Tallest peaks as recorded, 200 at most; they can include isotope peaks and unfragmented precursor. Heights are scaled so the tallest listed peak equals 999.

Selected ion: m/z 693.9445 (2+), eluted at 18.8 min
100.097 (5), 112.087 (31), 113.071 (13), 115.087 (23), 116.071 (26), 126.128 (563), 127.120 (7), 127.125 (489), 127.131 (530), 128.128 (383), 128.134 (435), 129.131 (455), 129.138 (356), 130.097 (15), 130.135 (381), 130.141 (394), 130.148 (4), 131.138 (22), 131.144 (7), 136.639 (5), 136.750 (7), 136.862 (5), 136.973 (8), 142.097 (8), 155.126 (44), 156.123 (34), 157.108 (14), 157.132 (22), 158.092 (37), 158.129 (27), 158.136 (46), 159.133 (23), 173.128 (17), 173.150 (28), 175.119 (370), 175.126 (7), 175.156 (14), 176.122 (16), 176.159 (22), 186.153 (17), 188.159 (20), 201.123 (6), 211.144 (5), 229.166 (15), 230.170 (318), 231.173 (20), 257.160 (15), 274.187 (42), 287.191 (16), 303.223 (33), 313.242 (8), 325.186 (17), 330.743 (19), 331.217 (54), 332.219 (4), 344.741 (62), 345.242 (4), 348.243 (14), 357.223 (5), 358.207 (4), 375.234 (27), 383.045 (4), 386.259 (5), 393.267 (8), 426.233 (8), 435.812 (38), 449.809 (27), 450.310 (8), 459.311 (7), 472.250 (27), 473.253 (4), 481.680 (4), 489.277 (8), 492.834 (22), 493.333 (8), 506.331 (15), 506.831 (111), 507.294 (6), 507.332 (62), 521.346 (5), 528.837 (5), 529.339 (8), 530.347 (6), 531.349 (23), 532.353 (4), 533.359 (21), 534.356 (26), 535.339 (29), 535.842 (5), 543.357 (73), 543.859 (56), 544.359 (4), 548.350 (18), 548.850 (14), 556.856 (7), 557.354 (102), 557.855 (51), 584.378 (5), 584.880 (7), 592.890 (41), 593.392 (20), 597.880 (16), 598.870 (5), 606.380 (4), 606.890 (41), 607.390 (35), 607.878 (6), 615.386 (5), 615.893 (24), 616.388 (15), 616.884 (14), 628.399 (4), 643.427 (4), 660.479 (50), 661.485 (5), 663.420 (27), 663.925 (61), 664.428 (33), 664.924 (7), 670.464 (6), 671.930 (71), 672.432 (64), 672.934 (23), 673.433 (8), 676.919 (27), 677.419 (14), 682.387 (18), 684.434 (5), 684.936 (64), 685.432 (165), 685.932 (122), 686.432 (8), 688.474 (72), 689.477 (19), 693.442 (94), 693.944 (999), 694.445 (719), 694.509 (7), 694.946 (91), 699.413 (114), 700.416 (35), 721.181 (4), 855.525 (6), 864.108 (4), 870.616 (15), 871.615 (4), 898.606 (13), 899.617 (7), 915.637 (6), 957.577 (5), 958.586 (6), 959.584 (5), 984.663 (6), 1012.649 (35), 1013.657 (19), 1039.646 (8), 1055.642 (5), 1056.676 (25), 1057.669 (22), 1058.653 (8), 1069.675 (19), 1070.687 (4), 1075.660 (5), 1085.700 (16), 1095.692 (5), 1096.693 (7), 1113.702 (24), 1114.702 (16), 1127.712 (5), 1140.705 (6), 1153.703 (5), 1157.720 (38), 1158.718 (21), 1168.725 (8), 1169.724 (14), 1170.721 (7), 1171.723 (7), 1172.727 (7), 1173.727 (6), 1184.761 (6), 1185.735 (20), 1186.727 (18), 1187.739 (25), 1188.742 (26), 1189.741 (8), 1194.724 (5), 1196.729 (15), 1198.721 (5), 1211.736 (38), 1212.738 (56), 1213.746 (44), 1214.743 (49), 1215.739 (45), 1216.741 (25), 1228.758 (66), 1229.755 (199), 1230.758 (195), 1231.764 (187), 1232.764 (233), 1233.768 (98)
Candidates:
  (+229.16)-TK(+229.16)PLNTVR	0.99
Modified residues: a TMT 6/10/11-plex tag on the N-terminus and a TMT 6/10/11-plex tag on K2
Precursor mass error: -1.1 ppm
Explained intensity: 72%
Bond coverage: 6 of 7
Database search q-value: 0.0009
Source protein: Collagen alpha-1(XII) chain (COL12A1, Q99715)
Measured neutral mass: 1385.874 Da
Order not shown by the fragments: P3-L4
Annotated peaks:
prec++: 693.944
prec++ isotope: 694.445
tag reporter: 126.128
tag reporter: 127.131
tag reporter: 127.125
tag reporter: 129.131
tag reporter: 128.134
tag reporter: 130.141
tag reporter: 128.128
tag reporter: 130.135
y1: 175.119
tag reporter: 129.138
tag ion: 230.170
prec-NH3++: 685.432
prec-NH3++ isotope: 685.932
y6: 699.413
b5++: 506.831
b6++: 557.354
prec++ 2nd isotope: 694.946
b2: 688.474
prec-H2O++: 684.936
b5++ isotope: 507.332
b1: 331.217
b6++ isotope: 557.855
a2: 660.479
y2: 274.187
b7++: 606.890
y1-NH3: 158.092
y6 isotope: 700.416
b7++ isotope: 607.390
b5: 1012.649
a1: 303.223
R-NH3 immonium: 112.087
b4++: 449.809
y4-NH3: 472.250
y3: 375.234
y7: 1056.676
b6: 1113.702
tag reporter: 131.138
tag ion isotope: 231.173
b5 isotope: 1013.657
b2 isotope: 689.477
b6-H2O++: 548.350
y6-NH3: 682.387
internal-PLN: 325.186
a6: 1085.700
b6 isotope: 1114.702
b7-H2O++: 597.880
y1 isotope: 176.122
a4: 870.616
y2-NH3: 257.160
b6-H2O++ isotope: 548.850
y1-H2O: 157.108
b4: 898.606
internal-PLNT: 426.233
prec-NH3++ 2nd isotope: 686.432
y4: 489.277
b4++ isotope: 450.310
y7-NH3: 1039.646
tag reporter: 131.144
tag reporter: 127.120
a5: 984.663
b2-H2O: 670.464
y3-H2O: 357.223
b6-H2O: 1095.692
y7++: 528.837
a2 isotope: 661.485
a4 isotope: 871.615
y4-NH3 isotope: 473.253
y3-NH3: 358.207
tag reporter: 130.148
b1 isotope: 332.219

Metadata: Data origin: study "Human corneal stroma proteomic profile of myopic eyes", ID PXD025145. The sample was prepared from Homo sapiens. Cross-sectional case-control study comparing the corneal stroma proteome of eyes with low versus high myopia, using lenticules removed during small incision lenticule extraction surgery. Nine eyes per group were pooled into three mixtures per group, labelled with TMT and analysed together in one multiplex split into fractions; key proteins were validated by PRM. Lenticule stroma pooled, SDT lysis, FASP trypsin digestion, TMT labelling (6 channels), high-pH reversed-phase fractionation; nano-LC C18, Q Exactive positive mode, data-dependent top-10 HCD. Sample conditions: run type: fraction series; material: corneal stroma tissue (surgical lenticule); clinical group: myopia; tmt channels: low myopia (3 pools) and high myopia (3 pools); fraction: fraction 14. The sample was digested using trypsin. MS2 spectra: HCD, acquired on Q Exactive.